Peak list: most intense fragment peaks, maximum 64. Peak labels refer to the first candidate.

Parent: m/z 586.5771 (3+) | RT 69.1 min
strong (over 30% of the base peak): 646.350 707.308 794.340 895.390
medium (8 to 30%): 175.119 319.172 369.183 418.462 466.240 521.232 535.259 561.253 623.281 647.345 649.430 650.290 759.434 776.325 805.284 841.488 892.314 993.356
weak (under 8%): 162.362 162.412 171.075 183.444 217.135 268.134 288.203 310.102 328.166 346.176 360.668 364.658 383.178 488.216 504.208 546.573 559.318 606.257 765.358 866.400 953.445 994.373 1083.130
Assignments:
ion	m/z
y1	175.119
y3	319.172
y4	466.240
y7	805.284
y8	892.314
y9	993.356
b4	521.232
b6	765.358
b6++	383.178
b7	866.400
b8	953.445
y5-H3PO4	535.259
y5-H3PO4++	268.134
y6-H3PO4	650.290
y7-H3PO4	707.308
y8-H3PO4	794.340
y9-H3PO4	895.390
b4-NH3	504.208
internal PFT-H2O	328.166
internal PFT	346.176
Top hit: YKDNPFTSGDS(+79.97)FGSR - near certain
Mods: phosphorylation on S11
Precursor mass error: +0.0 ppm
Intensity explained: 64%
Cleavages seen: 7 of 14
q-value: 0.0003
Observed mass: 1756.709 Da
Order not shown by the fragments: Y1-N4, P5-F6, G9-S11, G13-S14

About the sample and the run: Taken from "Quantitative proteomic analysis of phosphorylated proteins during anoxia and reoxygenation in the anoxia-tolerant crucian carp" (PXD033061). The sample material stems from Carassius carassius. Recorded for this sample: material: brain; extract: phosphopeptides (TiO2 enrichment). Proteins were cut into peptides with trypsin. What were the spectra measured on? Q Exactive.